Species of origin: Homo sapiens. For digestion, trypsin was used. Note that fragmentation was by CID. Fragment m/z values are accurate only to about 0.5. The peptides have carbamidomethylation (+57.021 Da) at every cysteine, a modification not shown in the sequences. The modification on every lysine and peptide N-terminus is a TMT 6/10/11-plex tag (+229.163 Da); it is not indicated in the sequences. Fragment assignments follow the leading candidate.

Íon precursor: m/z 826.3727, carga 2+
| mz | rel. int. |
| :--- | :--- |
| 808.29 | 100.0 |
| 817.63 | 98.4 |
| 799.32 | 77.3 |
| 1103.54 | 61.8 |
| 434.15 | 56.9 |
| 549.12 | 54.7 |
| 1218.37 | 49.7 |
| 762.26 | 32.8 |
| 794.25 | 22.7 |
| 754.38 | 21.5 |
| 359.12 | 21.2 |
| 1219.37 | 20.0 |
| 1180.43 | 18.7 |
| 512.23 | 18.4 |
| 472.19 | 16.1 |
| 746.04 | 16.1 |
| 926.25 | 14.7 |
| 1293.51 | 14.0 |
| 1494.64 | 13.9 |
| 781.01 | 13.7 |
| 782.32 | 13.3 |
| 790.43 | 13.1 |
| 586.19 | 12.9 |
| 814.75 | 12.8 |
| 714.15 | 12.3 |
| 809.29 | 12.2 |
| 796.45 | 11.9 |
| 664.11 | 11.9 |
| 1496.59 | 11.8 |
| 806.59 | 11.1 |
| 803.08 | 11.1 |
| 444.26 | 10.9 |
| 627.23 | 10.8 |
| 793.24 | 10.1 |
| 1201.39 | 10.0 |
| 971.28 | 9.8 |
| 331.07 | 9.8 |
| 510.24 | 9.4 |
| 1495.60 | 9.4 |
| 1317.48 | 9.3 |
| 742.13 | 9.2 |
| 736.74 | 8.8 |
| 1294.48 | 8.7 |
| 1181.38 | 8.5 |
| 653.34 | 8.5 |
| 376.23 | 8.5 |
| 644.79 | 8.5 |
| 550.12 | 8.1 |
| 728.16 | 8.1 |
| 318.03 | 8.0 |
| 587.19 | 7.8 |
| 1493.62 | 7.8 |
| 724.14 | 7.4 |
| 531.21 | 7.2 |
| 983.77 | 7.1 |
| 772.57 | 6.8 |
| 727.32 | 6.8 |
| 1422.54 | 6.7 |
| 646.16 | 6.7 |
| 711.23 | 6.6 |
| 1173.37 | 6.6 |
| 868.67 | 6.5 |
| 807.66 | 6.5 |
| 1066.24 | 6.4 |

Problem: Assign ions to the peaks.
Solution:
434.15 → y3 +VCR
549.12 → y4 +D
664.11 → y5 +D
1066.24 → y8 +QNC
1180.43 → y9 +N
1293.51 → y10 +I
359.12 → b1 +E
472.19 → b2 +I
586.19 → b3 +N
714.15 → b4 +Q
1103.54 → b7 +NCD
1218.37 → b8 +D
1317.48 → b9 +V
318.03 → y2-NH3
531.21 → y4-H2O
646.16 → y5-H2O
971.28 → b6-NH3
1201.39 → b8-NH3
331.07 → a1
444.26 → a2
817.63 → parent-H2O^2
550.12 → y4 iso1
1181.38 → y9 iso1
1219.37 → b8 iso1
1294.48 → y10 iso1

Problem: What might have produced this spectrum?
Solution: EINQNCDDVCR
Confidence: 99%
Alternative assignments: none in contention

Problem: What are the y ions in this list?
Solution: y3, y4, y5, y8, y9 and y10.

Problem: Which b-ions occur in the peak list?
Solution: b1, b2, b3, b4, b7, b8 and b9.

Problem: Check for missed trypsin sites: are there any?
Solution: None were missed.

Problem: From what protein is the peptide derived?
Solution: Ras-related protein Rab-35 (RAB35, Q15286), residues 105 to 115.